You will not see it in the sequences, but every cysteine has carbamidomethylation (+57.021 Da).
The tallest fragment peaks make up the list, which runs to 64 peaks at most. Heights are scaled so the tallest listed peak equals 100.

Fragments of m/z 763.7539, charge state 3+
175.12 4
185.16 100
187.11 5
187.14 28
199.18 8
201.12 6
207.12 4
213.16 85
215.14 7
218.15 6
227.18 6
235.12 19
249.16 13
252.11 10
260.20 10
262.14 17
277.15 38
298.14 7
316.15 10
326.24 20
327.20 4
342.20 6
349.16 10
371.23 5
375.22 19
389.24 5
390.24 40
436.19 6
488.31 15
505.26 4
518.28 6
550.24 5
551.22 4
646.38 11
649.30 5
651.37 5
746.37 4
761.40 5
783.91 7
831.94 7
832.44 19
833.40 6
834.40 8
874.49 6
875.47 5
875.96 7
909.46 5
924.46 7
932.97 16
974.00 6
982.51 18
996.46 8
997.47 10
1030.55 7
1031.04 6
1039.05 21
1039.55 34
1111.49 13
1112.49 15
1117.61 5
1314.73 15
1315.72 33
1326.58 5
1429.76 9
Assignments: y2 = 260.20, y3 = 389.24, y4 = 518.28, y5 = 646.38, y6 = 761.40, y7 = 874.49, y10 = 1117.61, y12 = 1315.72, y13 = 1429.76, y14^2 = 783.91, y15^2 = 832.44, y16^2 = 875.96, y17^2 = 932.97, y18^2 = 982.51, y19^2 = 1039.05, b2 = 213.16, b3 = 326.24, y3-H2O = 371.23, y17-NH3^2 = 924.46, y18-NH3^2 = 974.00, y19-NH3^2 = 1030.55, a2 = 185.16, int. SV = 187.11, int. II-CO = 199.18, int. PH-CO = 207.12, int. II = 227.18, int. PH = 235.12, int. HN = 252.11, int. IVN = 327.20, int. PHN = 349.16, int. NSPH = 436.19, y19^2 M+1 = 1039.55
First choice: VIIVNSPHNPTGSVLN[Deamidated]KEELK [99%]
Calculated monoisotopic mass: 2288.2376 Da; Mass error: +1.0 ppm; Protein: Aminotransferase (COPRO5265_1194, B5Y9Q5); Protein positions: 167-187; Taxon: Coprothermobacter proteolyticus; Stretches of unproven order: V1-I2, P10-T11, G12-V14, L20-K21

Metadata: Conditions of this sample: organism: SEM1b microbial consortium (Ruminiclostridium thermocellum, Coprothermobacter proteolyticus, Methanothermobacter thermautotrophicus and others); material: cells from culture; medium: spruce cellulose medium; time: 13 h. The protease here was trypsin. Instrument used: Q Exactive. Fragmentation used: HCD.